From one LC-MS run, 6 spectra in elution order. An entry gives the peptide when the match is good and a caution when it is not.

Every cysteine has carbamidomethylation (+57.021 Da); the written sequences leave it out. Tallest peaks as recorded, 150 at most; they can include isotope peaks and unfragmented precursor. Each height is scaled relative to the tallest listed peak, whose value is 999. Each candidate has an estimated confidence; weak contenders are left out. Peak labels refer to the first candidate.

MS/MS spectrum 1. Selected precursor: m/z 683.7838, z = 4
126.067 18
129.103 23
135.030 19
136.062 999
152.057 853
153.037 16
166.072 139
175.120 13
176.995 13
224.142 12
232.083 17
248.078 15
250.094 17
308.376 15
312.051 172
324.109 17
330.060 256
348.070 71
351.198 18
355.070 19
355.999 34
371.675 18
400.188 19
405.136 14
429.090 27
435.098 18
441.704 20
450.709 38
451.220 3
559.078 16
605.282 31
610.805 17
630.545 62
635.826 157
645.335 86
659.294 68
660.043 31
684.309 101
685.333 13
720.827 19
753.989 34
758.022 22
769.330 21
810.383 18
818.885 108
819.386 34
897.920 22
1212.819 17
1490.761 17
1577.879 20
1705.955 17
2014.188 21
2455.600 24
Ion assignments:
y1: 175.120
b2: 324.109
b7-H3PO4 2+: 351.198
b6 2+: 371.675
b7 2+: 400.188
b8-H3PO4 2+: 441.704
b5: 605.282
y6: 645.335
precursor-H3PO4 4+: 659.294
Ranking:
1. RS(ph)PALHGT(ph)PTAGCGSRGPS(ph)PSASQR, probability 0.55
2. RS(ph)PALHGTPTAGCGS(ph)RGPS(ph)PSASQR, probability 0.15
3. RS(ph)PALHGT(ph)PTAGCGS(ph)RGPSPSASQR, probability 0.10
4. RS(ph)PALHGTPT(ph)AGCGSRGPS(ph)PSASQR, probability 0.05
5. something unlisted, probability 0.15
The fragments leave the site open.

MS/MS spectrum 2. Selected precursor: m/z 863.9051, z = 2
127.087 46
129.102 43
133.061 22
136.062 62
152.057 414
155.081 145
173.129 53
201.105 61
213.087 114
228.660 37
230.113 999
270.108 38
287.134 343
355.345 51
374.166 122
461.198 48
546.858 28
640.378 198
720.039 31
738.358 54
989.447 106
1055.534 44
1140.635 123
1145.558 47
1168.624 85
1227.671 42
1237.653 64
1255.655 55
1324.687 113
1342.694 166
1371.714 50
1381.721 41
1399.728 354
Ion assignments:
int. PG-CO: 127.087
y1: 133.061
int. PG: 155.081
y2-NH3: 213.087
y2: 230.113
y3-NH3: 270.108
y3: 287.134
y4: 374.166
y5: 461.198
b6-H3PO4: 640.378
b6: 738.358
y11: 989.447
b11-H3PO4: 1055.534
y12: 1145.558
b12-H3PO4: 1168.624
b13-H3PO4: 1255.655
b14-H3PO4: 1342.694
b15-H3PO4: 1399.728
Ranking:
1. S(ph)ISLTRPGSSSLSSGPN, probability 0.55
2. SIS(ph)LTRPGSSSLSSGPN, probability 0.35
3. SISLT(ph)RPGSSSLSSGPN, probability 0.05
The fragments leave the site open.

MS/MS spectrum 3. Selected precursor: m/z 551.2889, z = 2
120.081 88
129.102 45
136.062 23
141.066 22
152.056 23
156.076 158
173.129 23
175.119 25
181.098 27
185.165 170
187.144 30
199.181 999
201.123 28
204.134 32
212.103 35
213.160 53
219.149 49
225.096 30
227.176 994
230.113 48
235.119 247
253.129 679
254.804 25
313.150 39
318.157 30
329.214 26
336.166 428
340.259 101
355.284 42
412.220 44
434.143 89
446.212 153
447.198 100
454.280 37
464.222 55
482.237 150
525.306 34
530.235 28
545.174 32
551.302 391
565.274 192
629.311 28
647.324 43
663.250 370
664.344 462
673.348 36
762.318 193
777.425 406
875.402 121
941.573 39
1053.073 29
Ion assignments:
y1: 156.076
int. VT-CO: 173.129
int. IV-CO: 185.165
a2: 199.181
int. VT: 201.123
int. TQ-H2O: 212.103
int. IV: 213.160
b2: 227.176
int. TQ: 230.113
y2-H2O: 235.119
y2: 253.129
y3-H3PO4: 336.166
b3: 340.259
y3: 434.143
y4-H3PO4: 464.222
y4-NH3: 545.174
y5-H3PO4: 565.274
y5: 663.250
y6-H3PO4: 664.344
y6: 762.318
y7-H3PO4: 777.425
y7: 875.402
Ranking:
1. ILIVTQT(ph)PH, probability 0.99

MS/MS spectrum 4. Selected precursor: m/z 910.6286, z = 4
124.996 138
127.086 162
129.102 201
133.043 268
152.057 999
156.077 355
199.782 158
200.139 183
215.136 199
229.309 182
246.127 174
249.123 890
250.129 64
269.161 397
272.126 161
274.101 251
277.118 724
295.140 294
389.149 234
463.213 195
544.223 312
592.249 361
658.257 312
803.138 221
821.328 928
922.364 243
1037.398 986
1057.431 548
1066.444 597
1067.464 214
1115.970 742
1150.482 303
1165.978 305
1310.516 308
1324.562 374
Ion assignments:
imm. C(cam): 133.043
y1: 156.077
b2: 200.139
y2: 269.161
int. CLD: 389.149
y4: 544.223
b5: 592.249
y5: 658.257
y6: 821.328
y7: 922.364
y8: 1037.398
b18-H2O 2+: 1057.431
b19 2+: 1115.970
y9: 1150.482
y10: 1310.516
Ranking:
1. AKS(ph)PQPPVEEEDEHFDDTVVCLDTYNCDLH, probability 0.90

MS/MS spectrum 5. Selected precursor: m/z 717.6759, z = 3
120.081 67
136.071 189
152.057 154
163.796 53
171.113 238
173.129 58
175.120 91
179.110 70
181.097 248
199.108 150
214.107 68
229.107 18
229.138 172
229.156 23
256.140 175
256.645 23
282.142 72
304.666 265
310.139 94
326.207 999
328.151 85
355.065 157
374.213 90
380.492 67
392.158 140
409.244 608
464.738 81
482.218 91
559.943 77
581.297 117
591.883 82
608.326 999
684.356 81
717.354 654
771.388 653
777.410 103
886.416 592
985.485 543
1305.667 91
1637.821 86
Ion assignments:
a2: 171.113
y1: 175.120
b2-H2O: 181.097
b2: 199.108
y4 2+: 256.140
y5 2+: 304.666
b3-H2O: 310.139
b3: 328.151
y3: 374.213
b6-H2O: 581.297
y5: 608.326
y12-H3PO4 2+: 684.356
y6: 771.388
y14-H3PO4 2+: 777.410
y7: 886.416
y8: 985.485
Ranking:
1. PTEATVSLS(ph)SLVDYPHQAR, probability 0.60
2. PTEATVSLSS(ph)LVDYPHQAR, probability 0.30
3. PTEATVS(ph)LSSLVDYPHQAR, probability 0.10
The fragments leave the site open.

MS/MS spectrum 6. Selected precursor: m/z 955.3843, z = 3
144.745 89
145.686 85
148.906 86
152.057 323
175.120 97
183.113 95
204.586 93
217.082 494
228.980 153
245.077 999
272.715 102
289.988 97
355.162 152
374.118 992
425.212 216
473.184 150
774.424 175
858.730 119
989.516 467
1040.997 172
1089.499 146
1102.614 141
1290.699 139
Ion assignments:
y1: 175.120
a2: 217.082
b2: 245.077
b3: 374.118
y3: 425.212
b4: 473.184
y6: 774.424
y8: 989.516
y9: 1102.614
Ranking:
1. DEEVSSADIS(ph)S(ph)SS(ph)EVISQHLVSYR, probability 0.05
2. DEEVSSADIS(ph)SS(ph)S(ph)EVISQHLVSYR, probability 0.05
3. DEEVSSADISS(ph)S(ph)S(ph)EVISQHLVSYR, probability 0.05
4. DEEVSSADIS(ph)S(ph)S(ph)SEVISQHLVSYR, probability 0.05
5. something unlisted, probability 0.80
The fragments leave the site open.

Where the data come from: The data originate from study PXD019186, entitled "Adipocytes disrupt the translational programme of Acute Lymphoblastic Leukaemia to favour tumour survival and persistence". Sample species: Homo sapiens. Experimental condition: strain: Nalm-6; material: leukaemia cells isolated from co-culture; health: acute lymphoblastic leukaemia; medium: RPMI 1640 with 10% FBS; extract: phosphopeptides (TiO2 enrichment). The peptides result from digestion with trypsin. Mass spectrometer used: Q Exactive.